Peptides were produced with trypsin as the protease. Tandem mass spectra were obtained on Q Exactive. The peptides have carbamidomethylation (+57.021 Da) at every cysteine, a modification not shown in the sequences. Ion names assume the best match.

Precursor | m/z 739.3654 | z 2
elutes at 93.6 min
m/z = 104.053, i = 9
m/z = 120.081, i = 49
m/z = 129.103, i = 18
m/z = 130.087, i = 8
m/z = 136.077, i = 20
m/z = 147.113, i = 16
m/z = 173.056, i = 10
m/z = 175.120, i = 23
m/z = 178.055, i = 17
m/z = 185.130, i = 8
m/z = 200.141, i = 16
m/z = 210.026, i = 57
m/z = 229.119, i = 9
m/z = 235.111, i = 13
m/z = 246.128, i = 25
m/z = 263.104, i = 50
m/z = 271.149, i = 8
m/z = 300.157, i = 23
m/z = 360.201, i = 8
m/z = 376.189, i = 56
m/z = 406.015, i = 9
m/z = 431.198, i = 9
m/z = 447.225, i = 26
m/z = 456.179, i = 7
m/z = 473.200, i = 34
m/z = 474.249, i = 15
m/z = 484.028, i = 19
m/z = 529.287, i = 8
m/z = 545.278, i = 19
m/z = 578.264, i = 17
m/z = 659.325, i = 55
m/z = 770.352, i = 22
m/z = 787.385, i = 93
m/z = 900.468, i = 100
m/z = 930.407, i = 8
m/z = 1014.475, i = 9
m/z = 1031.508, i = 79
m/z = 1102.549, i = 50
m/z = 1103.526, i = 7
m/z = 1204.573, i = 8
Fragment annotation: 175.12 [y1] | 360.20 [y3] | 474.25 [y4] | 545.28 [y5] | 659.33 [y6] | 787.39 [y7] | 900.47 [y8] | 1031.51 [y9] | 1102.55 [y10] | 263.10 [b2] | 376.19 [b3] | 447.23 [b4] | 578.26 [b5] | 770.35 [y7-NH3] | 1014.48 [y9-NH3] | 235.11 [a2] | 185.13 [internal-LA] | 229.12 [internal-DL] | 300.16 [internal-DLA] | 431.20 [internal-DLAM] | 104.05 [Imm-M] | 120.08 [Imm-F]
Ranking:
* FDLAMIQNANGQR [99%]
Modified residues: none
Elemental formula: C62H100N20O20S
Calculated monoisotopic mass: 1476.7143 Da
Backbone bonds with an ion: 10 of 12
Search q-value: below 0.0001
Neutral mass: 1476.716 Da
Residues the ladder does not order: F1-D2, G11-Q12